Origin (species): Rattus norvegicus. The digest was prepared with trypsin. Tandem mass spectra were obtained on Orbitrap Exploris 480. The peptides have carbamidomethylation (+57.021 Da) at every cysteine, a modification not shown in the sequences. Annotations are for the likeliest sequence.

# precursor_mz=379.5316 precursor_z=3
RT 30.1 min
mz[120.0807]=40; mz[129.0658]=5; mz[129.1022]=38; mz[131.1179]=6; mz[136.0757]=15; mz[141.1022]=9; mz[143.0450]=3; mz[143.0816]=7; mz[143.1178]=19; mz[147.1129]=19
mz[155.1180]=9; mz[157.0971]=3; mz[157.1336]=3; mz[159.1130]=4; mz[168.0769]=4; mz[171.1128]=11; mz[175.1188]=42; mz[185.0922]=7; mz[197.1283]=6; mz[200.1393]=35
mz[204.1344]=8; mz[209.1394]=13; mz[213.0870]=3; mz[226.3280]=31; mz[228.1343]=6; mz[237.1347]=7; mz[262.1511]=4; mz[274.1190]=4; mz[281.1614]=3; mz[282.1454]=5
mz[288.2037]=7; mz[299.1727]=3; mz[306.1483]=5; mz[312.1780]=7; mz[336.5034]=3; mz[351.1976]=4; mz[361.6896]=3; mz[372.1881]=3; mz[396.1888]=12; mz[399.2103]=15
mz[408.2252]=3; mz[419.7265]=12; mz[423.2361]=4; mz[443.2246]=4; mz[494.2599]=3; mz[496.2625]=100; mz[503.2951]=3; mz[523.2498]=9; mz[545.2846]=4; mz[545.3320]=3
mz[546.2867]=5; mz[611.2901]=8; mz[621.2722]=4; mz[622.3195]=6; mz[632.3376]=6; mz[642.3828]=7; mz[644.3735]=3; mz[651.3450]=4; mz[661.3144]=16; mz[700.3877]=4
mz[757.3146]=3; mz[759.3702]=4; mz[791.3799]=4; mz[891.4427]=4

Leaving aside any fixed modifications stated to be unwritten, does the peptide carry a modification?
No, there is none to report.

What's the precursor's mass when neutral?
Evaluating 3 × (m/z − 1.00728) gives 1135.573 Da.

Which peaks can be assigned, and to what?
m/z 175.1188: y1 +R
m/z 312.1780: y2 +H
m/z 399.2103: y3 +S
m/z 496.2625: y4 +P
m/z 611.2901: y5 +D
m/z 306.1483: y5++
m/z 228.1343: b2 +NL
m/z 891.4427: y8-H2O
m/z 396.1888: b4-NH3
m/z 200.1393: a2
m/z 299.1727: int. LQG

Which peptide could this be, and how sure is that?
{"NLQGLDPSHR": "99%"}
Likely co-fragmented peptide: KQDAFYKEQLSR (4+), giving y2 262.1511, b3 372.1881, b4 443.2246, y4 503.2951, y5 632.3376